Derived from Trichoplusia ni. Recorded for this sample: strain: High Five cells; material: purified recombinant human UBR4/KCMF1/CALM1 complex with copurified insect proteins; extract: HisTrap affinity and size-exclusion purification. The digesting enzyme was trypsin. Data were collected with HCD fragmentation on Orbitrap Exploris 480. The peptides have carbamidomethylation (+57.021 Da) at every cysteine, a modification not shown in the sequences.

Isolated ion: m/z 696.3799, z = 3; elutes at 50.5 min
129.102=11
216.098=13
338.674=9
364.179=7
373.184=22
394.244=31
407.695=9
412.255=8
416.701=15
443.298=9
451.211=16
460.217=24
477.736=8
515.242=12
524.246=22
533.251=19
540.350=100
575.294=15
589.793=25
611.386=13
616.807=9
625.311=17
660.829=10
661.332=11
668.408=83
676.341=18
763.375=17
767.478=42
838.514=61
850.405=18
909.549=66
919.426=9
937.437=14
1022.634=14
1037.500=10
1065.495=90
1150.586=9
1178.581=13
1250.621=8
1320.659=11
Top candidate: RSPSFTSSSQIAAVGAPPAKK (very high, 99%)
Precursor error: +0.4 ppm; Matched intensity: 92%; Bonds covered: 13 of 20; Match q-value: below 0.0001; Precursor neutral mass: 2086.118 Da
Marked peaks: {"443.298": "y_4", "540.350": "y_5", "611.386": "y_6", "668.408": "y_7", "767.478": "y_8", "838.514": "y_9", "909.549": "y_10", "1022.634": "y_11", "575.294": "b_5", "676.341": "b_6", "338.674": "b_6^2", "763.375": "b_7", "850.405": "b_8", "937.437": "b_9", "1065.495": "b_10", "533.251": "b_10^2", "1178.581": "b_11", "589.793": "b_11^2", "625.311": "b_12^2", "1320.659": "b_13", "660.829": "b_13^2", "129.102": "y_1-18", "373.184": "b_7-18^2", "416.701": "b_8-18^2", "919.426": "b_9-18", "460.217": "b_9-18^2", "524.246": "b_10-18^2", "1037.500": "a_10", "1150.586": "a_11", "216.098": "internal-SQ", "394.244": "internal-PPAK", "661.332": "b_13^2 isotope"}